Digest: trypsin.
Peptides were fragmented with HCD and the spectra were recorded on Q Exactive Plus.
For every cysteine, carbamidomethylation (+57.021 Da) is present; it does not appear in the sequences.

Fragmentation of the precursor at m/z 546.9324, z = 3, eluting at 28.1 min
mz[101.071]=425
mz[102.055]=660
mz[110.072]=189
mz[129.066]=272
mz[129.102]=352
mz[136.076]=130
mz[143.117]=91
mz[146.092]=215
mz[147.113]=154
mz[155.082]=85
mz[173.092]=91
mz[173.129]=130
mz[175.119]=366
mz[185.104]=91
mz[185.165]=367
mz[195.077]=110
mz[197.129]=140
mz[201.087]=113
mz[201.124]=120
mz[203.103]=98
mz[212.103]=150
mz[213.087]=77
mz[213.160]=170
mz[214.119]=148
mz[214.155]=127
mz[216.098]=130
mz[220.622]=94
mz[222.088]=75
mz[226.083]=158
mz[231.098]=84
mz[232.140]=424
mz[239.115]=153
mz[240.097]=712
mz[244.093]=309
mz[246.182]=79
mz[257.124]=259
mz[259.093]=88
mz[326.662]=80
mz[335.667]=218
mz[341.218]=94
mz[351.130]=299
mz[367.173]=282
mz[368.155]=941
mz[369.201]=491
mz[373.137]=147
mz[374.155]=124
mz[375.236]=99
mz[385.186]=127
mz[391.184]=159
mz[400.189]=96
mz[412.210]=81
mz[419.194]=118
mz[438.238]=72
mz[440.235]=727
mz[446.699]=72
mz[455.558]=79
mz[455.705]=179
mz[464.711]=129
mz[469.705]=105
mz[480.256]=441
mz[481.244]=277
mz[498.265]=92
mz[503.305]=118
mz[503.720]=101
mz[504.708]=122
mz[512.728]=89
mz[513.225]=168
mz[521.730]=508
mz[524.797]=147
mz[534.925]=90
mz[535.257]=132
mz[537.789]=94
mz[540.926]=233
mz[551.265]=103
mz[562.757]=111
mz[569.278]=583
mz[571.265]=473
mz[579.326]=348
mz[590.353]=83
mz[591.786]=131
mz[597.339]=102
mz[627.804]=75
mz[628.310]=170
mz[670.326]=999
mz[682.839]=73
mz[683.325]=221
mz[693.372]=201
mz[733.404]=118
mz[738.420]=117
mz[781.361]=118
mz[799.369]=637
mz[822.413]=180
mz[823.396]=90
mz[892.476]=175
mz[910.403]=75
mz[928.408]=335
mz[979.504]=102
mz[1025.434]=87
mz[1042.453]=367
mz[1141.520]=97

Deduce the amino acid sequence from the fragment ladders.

Precursor record: m/z 546.9324 | charge 3+ | neutral mass 1637.775 Da.

y ladder as read from the C-terminus, with water plus a proton (19.018) as the base:
y1 175.119: +156.101 = R
y2 232.140: +57.021 = G
y3 369.201: +137.061 = H
y4 440.235: +71.034 = A
y5 569.278: +129.043 = E
y6 670.326: +101.048 = T
y7 799.369: +129.043 = E
y8 928.408: +129.039 = E
y9 1042.453: +114.045 = N
y10 1141.520: +99.067 = V
Gap from the last y ion to MH+: 497.26 = an open gap

b ladder as read from the N-terminus, with a proton (1.007) as the base:
b2 257.124: +256.117 = tentatively Q + Q
b3 385.186: +128.062 = Q
b4 498.265: +113.079 = L/I
b5 597.339: +99.074 = V

From these steps alone: <256.117>QLVNEETEAHGR. L is written for L/I.

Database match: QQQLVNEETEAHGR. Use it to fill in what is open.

256.117 Da is QQ, whose residues add up to 256.117.
Calculated mass 1637.776 Da; observed 1637.775 Da.

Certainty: 0.99
Peak identities: y1 175.119, y2 232.140, y3 369.201, y3 2+ 185.104, y4 440.235, y4 2+ 220.622, y5 569.278, y6 670.326, y6 2+ 335.667, y7 799.369, y7 2+ 400.189, y8 928.408, y8 2+ 464.711, y9 1042.453, y9 2+ 521.730, y10 1141.520, y10 2+ 571.265, y11 2+ 627.804, b2 257.124, b3 385.186, b4 498.265, b5 597.339, y5-H2O 551.265, y6-H2O 2+ 326.662, y7-H2O 781.361, y7-H2O 2+ 391.184, y8-H2O 910.403, y8-H2O 2+ 455.705, y9-NH3 1025.434, y9-H2O 2+ 512.728, y10-NH3 2+ 562.757, y12-NH3 2+ 683.325, b2-H2O 239.115, b2-NH3 240.097, b3-H2O 367.173, b3-NH3 368.155, b4-H2O 480.256, b4-NH3 481.244, b5-H2O 579.326, b6-H2O 693.372, b7-H2O 822.413, b7-NH3 823.396, a1 101.071, p-H2O 3+ 540.926, int. EA-CO 173.092, int. LV-CO 185.165, int. EA 201.087, int. ET-CO 203.103, int. ET-H2O 213.087, int. LV 213.160, int. VN 214.119, int. NE-CO 216.098, int. NE-H2O 226.083, int. ET 231.098, int. NE 244.093, int. EE 259.093, int. QLV 341.218, int. NEE 373.137, E immonium 102.055, H immonium 110.072